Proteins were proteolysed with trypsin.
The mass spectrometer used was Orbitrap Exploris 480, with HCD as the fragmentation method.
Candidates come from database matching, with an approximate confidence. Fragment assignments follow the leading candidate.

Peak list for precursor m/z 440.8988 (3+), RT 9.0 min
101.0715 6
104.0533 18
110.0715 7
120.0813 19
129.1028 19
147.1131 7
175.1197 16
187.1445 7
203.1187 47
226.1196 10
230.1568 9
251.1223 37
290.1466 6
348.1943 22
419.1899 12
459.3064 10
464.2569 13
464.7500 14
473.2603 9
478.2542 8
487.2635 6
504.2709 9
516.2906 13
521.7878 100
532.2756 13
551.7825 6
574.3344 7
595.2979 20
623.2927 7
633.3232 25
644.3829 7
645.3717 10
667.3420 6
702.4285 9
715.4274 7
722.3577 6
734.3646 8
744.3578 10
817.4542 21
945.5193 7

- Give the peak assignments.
  * 175.1197 = y(1) +R
* 459.3064 = y(4) +GKV
* 230.1568 = y(4) 2+
* 574.3344 = y(5) +D
* 702.4285 = y(6) +K
* 817.4542 = y(7) +D
* 945.5193 = y(8) +Q
* 473.2603 = y(8) 2+
* 521.7878 = y(9) 2+ +P
* 348.1943 = y(9) 3+
* 464.2569 = y(8)-H2O 2+
* 464.7500 = y(8)-NH3 2+
* 251.1223 = a(2)
* 226.1196 = internal PQ
* 101.0715 = Q immonium
* 104.0533 = M immonium
* 120.0813 = F immonium

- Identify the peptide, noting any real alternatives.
  FMPQDKDGKVR [confident]